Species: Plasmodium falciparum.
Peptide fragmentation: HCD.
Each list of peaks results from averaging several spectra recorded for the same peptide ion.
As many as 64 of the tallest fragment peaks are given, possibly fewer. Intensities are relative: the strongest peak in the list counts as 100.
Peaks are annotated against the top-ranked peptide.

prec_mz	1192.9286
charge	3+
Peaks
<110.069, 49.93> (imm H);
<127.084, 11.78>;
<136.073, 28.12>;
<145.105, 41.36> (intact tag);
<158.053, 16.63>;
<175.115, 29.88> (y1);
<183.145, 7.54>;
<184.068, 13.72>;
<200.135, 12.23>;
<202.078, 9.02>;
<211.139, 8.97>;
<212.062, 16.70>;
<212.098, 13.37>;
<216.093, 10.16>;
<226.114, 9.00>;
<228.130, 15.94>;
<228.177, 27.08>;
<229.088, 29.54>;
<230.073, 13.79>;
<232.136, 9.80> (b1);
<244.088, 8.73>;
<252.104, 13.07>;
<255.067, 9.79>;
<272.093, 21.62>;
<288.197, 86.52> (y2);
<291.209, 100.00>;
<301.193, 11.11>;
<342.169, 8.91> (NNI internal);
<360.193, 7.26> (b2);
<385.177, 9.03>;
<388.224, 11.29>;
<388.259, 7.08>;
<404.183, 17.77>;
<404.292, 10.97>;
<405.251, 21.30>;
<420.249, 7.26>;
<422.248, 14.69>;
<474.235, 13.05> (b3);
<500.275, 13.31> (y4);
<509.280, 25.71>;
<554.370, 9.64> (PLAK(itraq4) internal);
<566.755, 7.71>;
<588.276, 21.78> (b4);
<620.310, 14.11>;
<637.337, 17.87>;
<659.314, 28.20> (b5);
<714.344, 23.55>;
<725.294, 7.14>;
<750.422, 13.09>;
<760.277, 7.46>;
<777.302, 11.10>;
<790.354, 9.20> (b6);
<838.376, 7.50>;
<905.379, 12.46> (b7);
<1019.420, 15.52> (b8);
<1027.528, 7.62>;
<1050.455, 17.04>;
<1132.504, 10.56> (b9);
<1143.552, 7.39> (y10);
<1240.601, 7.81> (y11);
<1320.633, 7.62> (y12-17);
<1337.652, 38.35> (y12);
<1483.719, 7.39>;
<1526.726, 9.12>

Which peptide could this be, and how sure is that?
(itraq4)-SQNNAMDNLMATHNPLAK(itraq4)PPGNMNNIPDLR
Assignment confidence: 99%

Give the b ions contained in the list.
b1, b2, b3, b4, b5, b6, b7, b8 and b9.